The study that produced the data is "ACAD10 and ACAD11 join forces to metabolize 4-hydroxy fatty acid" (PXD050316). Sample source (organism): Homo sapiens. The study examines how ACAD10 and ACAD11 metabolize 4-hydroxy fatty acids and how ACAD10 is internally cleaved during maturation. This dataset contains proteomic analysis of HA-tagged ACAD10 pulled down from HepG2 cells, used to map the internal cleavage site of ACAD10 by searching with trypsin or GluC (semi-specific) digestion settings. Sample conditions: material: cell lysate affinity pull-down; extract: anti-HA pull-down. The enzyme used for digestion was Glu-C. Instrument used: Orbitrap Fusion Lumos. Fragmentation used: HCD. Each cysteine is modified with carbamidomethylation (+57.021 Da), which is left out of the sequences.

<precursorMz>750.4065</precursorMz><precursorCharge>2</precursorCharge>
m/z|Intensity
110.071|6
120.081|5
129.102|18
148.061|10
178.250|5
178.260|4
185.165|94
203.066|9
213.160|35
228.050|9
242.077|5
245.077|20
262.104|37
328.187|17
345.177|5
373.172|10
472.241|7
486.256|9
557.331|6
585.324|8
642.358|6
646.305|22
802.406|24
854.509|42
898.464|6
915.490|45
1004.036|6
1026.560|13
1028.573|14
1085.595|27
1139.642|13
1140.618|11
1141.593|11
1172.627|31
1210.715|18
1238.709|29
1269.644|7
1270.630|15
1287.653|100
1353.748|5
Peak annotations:
mz,ion
148.061,y_1 +E
262.104,y_2 +N
646.305,y_6
802.406,y_7 +R
915.490,y_8 +L
1028.573,y_9 +I
1085.595,y_10 +G
1172.627,y_11 +S
1287.653,y_12 +D
213.160,b_2 +LV
328.187,b_3 +D
472.241,b_5 +SG
585.324,b_6 +I
854.509,b_8 +LR
1139.642,b_11 +PST
1238.709,b_12 +V
245.077,y_2-NH3
898.464,y_8-NH3
1269.644,y_12-H2O
1270.630,y_12-NH3
185.165,a_2
557.331,a_6
1210.715,a_12
203.066,DS internal
373.172,DSGI internal
Rank 1: LVDSGILRPSTVNE
Confidence in the match: 0.99
Modifications: none | Elemental formula: C64H110N18O23 | Calculated mass: 1498.7991 Da | Error: -0.4 ppm | Explained intensity: 85% | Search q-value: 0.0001 | Source protein: Desmoplakin (DSP, P15924) | Protein's organism: Homo sapiens | Measured neutral mass: 1498.798 Da